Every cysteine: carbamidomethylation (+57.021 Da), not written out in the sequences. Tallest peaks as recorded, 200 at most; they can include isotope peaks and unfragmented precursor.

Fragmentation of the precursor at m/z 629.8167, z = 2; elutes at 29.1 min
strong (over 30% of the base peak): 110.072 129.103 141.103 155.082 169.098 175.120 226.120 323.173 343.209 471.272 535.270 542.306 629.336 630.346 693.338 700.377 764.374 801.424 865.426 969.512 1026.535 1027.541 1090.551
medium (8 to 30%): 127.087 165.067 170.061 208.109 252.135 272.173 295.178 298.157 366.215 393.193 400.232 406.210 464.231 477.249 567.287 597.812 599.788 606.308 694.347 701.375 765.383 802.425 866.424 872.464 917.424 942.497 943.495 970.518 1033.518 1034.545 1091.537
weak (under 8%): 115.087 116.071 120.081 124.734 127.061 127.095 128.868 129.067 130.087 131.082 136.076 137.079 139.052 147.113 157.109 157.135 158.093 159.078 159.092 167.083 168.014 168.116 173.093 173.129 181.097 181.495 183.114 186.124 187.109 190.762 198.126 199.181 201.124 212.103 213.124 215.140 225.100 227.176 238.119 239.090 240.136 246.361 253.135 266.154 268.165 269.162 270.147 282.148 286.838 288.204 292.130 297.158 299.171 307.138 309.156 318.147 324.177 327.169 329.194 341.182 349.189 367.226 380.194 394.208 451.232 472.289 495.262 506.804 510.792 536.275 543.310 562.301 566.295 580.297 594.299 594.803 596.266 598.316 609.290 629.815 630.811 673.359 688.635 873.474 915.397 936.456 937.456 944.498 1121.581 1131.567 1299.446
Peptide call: APGPATASAAAAM(ox)R, 99%
Modified residues: oxidation on M13; Intensity explained: 69%
Peak annotations:
629.336	y7-CH4SO
700.377	y8-CH4SO
1026.535	y12-CH4SO
801.424	y9-CH4SO
693.338	y7
764.374	y8
141.103	a2
175.120	y1
323.173	b4
865.426	y9
630.346	y7-CH4SO iso1
542.306	y6-CH4SO
169.098	b2
1027.541	y12-CH4SO iso1
226.120	b3
1090.551	y12
969.512	y11-CH4SO
535.270	y5
471.272	y5-CH4SO
252.135	PGP internal
802.425	y9-CH4SO iso1
872.464	y10-CH4SO
694.347	y7 iso1
295.178	a4
701.375	y8-CH4SO iso1
866.424	y9 iso1
464.231	y4
606.308	y6
765.383	y8 iso1
477.249	b6-H2O
970.518	y11-CH4SO iso1
1033.518	y11
393.193	y3
366.215	a5
208.109	b3-H2O
400.232	y4-CH4SO
629.815	precursor²⁺
543.310	y6-CH4SO iso1
562.301	y13-CH4SO²⁺
936.456	y10
536.275	y5 iso1
937.456	y10 iso1
495.262	b6
270.147	PAT internal
394.208	b5
594.299	y13²⁺
327.169	GPAT internal
594.803	y13²⁺ iso1
324.177	b4 iso1
566.295	b7
158.093	y1-NH3
329.194	y3-CH4SO
873.474	y10-CH4SO iso1
157.109	y1-H2O
198.126	a3
341.182	PATA internal

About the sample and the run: Sample from Homo sapiens. Proteins were subjected to digestion with trypsin. For these spectra the fragmentation method was HCD.